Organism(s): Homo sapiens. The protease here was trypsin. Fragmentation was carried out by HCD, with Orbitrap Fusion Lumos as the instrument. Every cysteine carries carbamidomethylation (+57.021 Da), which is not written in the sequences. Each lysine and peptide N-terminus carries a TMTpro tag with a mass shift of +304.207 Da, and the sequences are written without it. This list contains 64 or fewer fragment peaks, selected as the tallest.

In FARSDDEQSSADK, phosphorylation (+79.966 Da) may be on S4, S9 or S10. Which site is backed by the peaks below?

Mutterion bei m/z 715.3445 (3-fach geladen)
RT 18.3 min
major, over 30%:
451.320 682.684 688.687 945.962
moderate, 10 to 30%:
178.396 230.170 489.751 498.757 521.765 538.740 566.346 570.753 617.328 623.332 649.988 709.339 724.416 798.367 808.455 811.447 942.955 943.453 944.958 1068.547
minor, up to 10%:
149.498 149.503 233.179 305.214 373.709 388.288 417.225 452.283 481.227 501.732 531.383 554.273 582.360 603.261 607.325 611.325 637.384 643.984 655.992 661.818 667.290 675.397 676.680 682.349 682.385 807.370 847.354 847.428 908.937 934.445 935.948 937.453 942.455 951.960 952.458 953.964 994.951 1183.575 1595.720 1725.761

The site is S4, that is, FARS(+79.97)DDEQSSADK. It is S4, and not S9, that fits b(6) 2+ at 538.740, y(5) at 811.447 and y(7) at 1068.547. With the modification on S4 there is a fit to b(6) 2+ at 538.740, y(5) at 811.447 and y(7) at 1068.547; with it on S10 there is not.

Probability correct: 99%
Interpreted peaks: cleaved tag = 305.21 | y(1) = 451.32 | b(1) = 452.28 | b(5) 2+ = 481.23 | b(6)-H3PO4 2+ = 489.75 | b(6) 2+ = 538.74 | b(7)-H3PO4 2+ = 554.27 | y(2) = 566.35 | b(7) 2+ = 603.26 | y(3) = 637.38 | b(9)-H3PO4 2+ = 661.82 | b(8) 2+ = 667.29 | precursor-H3PO4 3+ = 682.68 | precursor-H2O 3+ = 709.34 | y(4) = 724.42 | b(12)-H3PO4 2+ = 798.37 | y(5) = 811.45 | b(12) 2+ = 847.35 | y(7) = 1068.55 | y(8) = 1183.58 | b(12)-H3PO4 = 1595.72